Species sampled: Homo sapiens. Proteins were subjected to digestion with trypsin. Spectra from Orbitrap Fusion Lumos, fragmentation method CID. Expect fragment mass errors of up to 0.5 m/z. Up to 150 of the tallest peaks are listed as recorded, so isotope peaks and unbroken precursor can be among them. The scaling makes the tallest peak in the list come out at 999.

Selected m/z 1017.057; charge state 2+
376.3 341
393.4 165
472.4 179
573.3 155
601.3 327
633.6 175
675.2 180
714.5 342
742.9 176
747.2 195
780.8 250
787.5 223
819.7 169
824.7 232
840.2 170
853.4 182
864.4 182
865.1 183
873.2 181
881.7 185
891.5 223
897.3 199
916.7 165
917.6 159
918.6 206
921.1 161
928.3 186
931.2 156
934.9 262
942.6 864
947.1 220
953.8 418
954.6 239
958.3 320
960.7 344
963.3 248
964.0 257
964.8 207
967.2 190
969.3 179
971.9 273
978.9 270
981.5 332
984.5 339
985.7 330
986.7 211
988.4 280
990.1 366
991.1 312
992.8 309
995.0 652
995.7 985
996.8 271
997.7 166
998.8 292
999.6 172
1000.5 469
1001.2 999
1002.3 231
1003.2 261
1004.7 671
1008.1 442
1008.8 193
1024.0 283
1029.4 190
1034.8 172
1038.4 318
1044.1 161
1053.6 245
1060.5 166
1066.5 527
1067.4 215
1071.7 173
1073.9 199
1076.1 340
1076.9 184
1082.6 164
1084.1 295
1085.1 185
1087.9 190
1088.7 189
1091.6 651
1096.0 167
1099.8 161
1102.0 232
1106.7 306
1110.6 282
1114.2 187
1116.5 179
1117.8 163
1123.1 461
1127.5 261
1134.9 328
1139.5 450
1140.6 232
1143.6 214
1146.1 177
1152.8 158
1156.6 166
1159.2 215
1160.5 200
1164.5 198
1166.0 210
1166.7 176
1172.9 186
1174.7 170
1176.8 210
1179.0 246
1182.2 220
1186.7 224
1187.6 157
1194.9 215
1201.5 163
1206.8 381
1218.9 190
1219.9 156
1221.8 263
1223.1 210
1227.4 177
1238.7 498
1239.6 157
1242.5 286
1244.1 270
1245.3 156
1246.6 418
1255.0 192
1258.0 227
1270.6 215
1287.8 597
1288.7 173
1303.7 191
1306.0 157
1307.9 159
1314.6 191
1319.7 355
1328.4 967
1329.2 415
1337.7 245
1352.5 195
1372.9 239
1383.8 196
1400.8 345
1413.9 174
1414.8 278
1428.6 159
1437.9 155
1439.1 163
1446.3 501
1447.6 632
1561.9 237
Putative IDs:
1. (tmt)-LEELIDSLGSNPFLTR (confidence 99%)
Modifications: a TMT 6/10/11-plex tag on the N-terminus
Formula: C88[13C]4H150N21[15N]O29
Matched intensity: 14%
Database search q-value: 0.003
Protein: HAUS augmin-like complex subunit 6 (HAUS6, Q7Z4H7)
Taxon: Homo sapiens
Order not fixed by the main ion series: L1-E2, G9-N11, P12-R16
Fragment matches: 472.4 -> b2 | 573.3 -> a3 | 601.3 -> b3 | 633.6 -> y5 | 714.5 -> b4 | 891.5 -> y8 | 942.6 -> b6 | 1004.7 -> y9 | 1008.1 -> precursor-H2O^2+ | 1091.6 -> y10 | 1206.8 -> y11 | 1319.7 -> y12 | 1383.8 -> b11-NH3 | 1400.8 -> b11 | 1561.9 -> y14